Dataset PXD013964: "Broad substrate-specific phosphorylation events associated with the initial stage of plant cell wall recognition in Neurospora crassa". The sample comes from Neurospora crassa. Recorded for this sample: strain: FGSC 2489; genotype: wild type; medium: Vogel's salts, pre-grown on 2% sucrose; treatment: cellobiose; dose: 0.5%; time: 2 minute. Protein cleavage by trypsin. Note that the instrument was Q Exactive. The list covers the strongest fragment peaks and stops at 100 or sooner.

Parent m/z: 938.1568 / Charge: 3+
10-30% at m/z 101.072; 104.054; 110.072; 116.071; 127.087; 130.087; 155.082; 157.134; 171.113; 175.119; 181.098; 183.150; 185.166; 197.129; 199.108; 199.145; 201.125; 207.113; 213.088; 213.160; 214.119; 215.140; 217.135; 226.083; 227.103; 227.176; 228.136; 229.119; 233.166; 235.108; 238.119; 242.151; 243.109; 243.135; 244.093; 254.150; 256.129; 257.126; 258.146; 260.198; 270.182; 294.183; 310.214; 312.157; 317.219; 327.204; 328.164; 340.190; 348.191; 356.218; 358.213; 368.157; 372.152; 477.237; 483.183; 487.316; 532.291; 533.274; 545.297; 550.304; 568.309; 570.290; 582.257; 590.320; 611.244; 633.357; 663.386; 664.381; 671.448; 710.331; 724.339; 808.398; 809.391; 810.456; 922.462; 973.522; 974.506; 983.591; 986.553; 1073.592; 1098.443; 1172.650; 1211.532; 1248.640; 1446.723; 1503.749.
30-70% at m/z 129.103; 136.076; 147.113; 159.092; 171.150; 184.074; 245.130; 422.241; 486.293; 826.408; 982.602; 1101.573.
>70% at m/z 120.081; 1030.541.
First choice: VVQNEGAGALLTGVGPTFAGYFLQGAFK (confidence 99%)
PTMs: none; Calculated monoisotopic mass: 2811.4596 Da; Share of listed intensity explained: 46%; Bonds covered: 15 of 27; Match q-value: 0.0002; Protein match: Mitochondrial phosphate carrier protein (NCU05390, Q1K8S4); Residues: 75-102
Peaks accounted for: 147.113 -> y1 +K, 294.183 -> y2 +F, 422.241 -> y4 +GA, 550.304 -> y5 +Q, 663.386 -> y6 +L, 810.456 -> y7 +F, 973.522 -> y8 +Y, 1030.541 -> y9 +G, 1101.573 -> y10 +A, 1248.640 -> y11 +F, 1503.749 -> y14 +GPT, 199.145 -> b2 +VV, 327.204 -> b3 +Q, 570.290 -> b5 +NE, 826.408 -> b9, 129.103 -> y1-H2O, 130.087 -> y1-NH3, 348.191 -> y3-NH3, 533.274 -> y5-NH3, 808.398 -> b9-H2O, 809.391 -> b9-NH3, 922.462 -> b10-NH3, 171.150 -> a2, 214.119 -> internal GVG, 238.119 -> internal GPT-H2O, 242.151 -> internal GAL, 254.150 -> internal VGP, 256.129 -> internal GPT, 257.126 -> internal QGA, 258.146 -> internal TGV, 372.152 -> internal QNE, 101.072 -> Imm-Q, 120.081 -> Imm-F, 136.076 -> Imm-Y